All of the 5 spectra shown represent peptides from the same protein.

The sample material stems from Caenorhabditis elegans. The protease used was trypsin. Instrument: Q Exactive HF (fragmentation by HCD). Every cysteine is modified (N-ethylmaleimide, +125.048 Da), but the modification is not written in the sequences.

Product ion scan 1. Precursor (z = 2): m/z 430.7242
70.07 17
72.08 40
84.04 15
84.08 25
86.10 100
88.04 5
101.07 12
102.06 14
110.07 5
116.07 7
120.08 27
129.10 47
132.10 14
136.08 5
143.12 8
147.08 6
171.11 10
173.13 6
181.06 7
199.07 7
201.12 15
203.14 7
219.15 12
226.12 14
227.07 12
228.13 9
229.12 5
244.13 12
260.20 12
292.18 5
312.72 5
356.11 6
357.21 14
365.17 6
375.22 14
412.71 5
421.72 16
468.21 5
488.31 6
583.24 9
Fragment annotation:
132.10 → y1 +L
260.20 → y2 +K
375.22 → y3 +D
488.31 → y4 +L
365.17 → b6^2+
357.21 → y3-18
227.07 → b2-17
356.11 → b3-17
468.21 → b4-18
583.24 → b5-18
101.07 → a1
421.72 → prec-18^2+
84.04 → imm E-18
84.08 → imm K-17
86.10 → imm L/I
88.04 → imm D
102.06 → imm E
First choice: QDELDKL
Assignment confidence: very likely

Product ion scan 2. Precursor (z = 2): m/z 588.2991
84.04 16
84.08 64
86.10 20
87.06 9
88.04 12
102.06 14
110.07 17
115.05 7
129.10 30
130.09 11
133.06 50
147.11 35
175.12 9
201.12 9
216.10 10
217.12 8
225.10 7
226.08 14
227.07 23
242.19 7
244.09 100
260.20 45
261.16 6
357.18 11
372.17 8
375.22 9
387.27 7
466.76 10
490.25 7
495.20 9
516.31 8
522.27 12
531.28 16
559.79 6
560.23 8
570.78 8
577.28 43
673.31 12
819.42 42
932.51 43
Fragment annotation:
147.11 → y1 +K
260.20 → y2 +L
375.22 → y3 +D
490.25 → y4 +D
577.28 → y5 +S
819.42 → y6 +K[GG]
932.51 → y7 +L
466.76 → y7^2+
244.09 → b2 +DQ
357.18 → b3 +L
129.10 → y1-18
130.09 → y1-17
242.19 → y2-18
522.27 → y8-17^2+
226.08 → b2-18
227.07 → b2-17
88.04 → a1
216.10 → a2
560.23 → internal K[GG]SDD
84.04 → imm Q-17
84.08 → imm K-17
86.10 → imm L/I
First choice: DQLK[GG]SDDLK
Assignment confidence: near certain

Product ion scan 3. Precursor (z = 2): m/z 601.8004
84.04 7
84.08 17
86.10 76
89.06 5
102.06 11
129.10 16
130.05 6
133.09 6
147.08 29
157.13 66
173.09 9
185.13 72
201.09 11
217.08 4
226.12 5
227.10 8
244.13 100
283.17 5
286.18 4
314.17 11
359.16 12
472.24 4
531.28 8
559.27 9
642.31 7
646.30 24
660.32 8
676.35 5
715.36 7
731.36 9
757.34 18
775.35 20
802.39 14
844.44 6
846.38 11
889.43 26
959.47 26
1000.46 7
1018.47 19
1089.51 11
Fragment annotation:
147.08 → y1 +Q
244.13 → y2 +P
359.16 → y3 +D
472.24 → y4 +I
715.36 → y6 +DK
802.39 → y7 +S
889.43 → y8 +S
1018.47 → y9 +E
1089.51 → y10 +A
185.13 → b2 +LA
314.17 → b3 +E
731.36 → b7
844.44 → b8 +I
959.47 → b9 +D
130.05 → y1-17
226.12 → y2-18
227.10 → y2-17
1000.46 → y9-18
157.13 → a2
286.18 → a3
173.09 → internal AE-28
201.09 → internal AE
217.08 → internal ES
84.04 → imm E-18
84.08 → imm K-17
86.10 → imm L/I
102.06 → imm E
First choice: LAESSDKIDPQ
Assignment confidence: near certain

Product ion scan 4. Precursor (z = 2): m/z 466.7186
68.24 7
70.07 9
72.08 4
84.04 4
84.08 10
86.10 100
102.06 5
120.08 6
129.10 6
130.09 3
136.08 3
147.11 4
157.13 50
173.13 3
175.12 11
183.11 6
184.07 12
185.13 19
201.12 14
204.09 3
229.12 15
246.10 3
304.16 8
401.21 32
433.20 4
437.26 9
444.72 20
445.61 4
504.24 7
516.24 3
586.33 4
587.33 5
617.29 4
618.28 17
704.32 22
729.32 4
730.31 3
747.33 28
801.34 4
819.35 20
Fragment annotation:
175.12 → y1 +R
304.16 → y2 +E
401.21 → y3 +P
516.24 → y4 +D
617.29 → y5 +T
704.32 → y6 +S
819.35 → y7 +D
229.12 → b2 +ID
801.34 → y7-18
201.12 → a2
70.07 → imm P
84.04 → imm E-18
86.10 → imm L/I
102.06 → imm E
First choice: IDSTDPER
Assignment confidence: near certain

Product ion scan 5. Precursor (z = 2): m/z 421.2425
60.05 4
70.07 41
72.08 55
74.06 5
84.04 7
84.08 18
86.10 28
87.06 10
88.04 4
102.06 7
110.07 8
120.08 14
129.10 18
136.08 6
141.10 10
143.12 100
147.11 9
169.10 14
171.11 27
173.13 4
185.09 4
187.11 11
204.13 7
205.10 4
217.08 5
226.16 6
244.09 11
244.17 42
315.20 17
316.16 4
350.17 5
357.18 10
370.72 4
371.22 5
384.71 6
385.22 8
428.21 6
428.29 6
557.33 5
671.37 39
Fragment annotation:
147.11 → y1 +K
244.17 → y2 +P
315.20 → y3 +A
428.29 → y4 +I
557.33 → y5 +E
671.37 → y6 +N
171.11 → b2 +AV
129.10 → y1-18
226.16 → y2-18
143.12 → a2
141.10 → internal AP-28
169.10 → internal AP
244.09 → internal NE
357.18 → internal NEI
428.21 → internal NEIA
70.07 → imm P
72.08 → imm V
84.04 → imm E-18
84.08 → imm K-17
86.10 → imm L/I
87.06 → imm N
102.06 → imm E
First choice: AVNEIAPK
Assignment confidence: near certain

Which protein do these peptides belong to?
Nuclear anchorage protein 1 (anc-1, Q9N4M4).